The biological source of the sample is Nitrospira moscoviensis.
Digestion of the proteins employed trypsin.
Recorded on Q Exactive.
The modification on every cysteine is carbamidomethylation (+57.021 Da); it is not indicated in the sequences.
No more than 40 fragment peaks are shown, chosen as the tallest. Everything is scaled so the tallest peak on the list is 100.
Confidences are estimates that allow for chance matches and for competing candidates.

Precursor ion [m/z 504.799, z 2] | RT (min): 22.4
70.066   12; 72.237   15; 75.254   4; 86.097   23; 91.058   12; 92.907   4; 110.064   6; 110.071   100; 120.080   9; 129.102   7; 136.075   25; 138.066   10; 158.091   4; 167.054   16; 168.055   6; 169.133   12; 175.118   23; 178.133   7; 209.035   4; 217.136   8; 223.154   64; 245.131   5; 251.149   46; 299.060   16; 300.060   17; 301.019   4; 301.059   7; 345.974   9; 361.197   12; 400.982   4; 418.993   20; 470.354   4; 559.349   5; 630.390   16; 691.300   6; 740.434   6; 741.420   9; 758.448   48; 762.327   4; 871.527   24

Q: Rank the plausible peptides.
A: HLQASIIAR
Certainty: firm

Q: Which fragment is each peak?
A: imm. H 110.071, a_2 223.154, y_7 758.448, b_2 251.149, y_8 871.527, imm. L/I 86.097, y_1 175.118, y_6 630.390, b_3-H2O 361.197, y_7-NH3 741.420, y_7-H2O 740.434, y_5 559.349, y_1-NH3 158.091

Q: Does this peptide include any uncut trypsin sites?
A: There are none.

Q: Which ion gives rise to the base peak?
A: At m/z 110.071 the ion is imm. H, which denotes the immonium ion of histidine.

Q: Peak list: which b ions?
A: b2.

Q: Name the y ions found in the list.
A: y1, y5, y6, y7 and y8.